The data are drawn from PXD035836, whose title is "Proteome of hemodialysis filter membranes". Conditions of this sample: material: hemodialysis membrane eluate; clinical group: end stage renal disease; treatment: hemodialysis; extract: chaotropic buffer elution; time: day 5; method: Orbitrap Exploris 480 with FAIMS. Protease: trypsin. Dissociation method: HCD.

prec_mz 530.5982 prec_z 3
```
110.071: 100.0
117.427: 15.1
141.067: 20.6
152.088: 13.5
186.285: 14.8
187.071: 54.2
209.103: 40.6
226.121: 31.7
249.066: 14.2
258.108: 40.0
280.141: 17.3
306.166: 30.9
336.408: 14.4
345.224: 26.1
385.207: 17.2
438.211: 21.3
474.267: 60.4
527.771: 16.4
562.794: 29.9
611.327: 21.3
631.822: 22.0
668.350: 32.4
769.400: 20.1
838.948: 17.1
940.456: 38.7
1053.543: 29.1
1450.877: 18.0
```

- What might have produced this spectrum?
  GEAAHALGNTGHEIGR, very high, 99%

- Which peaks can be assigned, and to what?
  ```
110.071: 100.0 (imm. H)
117.427: 15.1 (?)
141.067: 20.6 (?)
152.088: 13.5 (?)
186.285: 14.8 (?)
187.071: 54.2 (b2)
209.103: 40.6 (internal-AH)
226.121: 31.7 (?)
249.066: 14.2 (?)
258.108: 40.0 (b3)
280.141: 17.3 (internal-AAH)
306.166: 30.9 (y5(2+))
336.408: 14.4 (?)
345.224: 26.1 (y3)
385.207: 17.2 (y7(2+))
438.211: 21.3 (?)
474.267: 60.4 (y4)
527.771: 16.4 (?)
562.794: 29.9 (y11(2+))
611.327: 21.3 (y5)
631.822: 22.0 (?)
668.350: 32.4 (y6)
769.400: 20.1 (y7)
838.948: 17.1 (?)
940.456: 38.7 (y9)
1053.543: 29.1 (y10)
1450.877: 18.0 (?)
```

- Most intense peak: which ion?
  At m/z 110.071 the ion is imm. H, which denotes the immonium ion of histidine.

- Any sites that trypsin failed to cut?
  Missed sites: 0.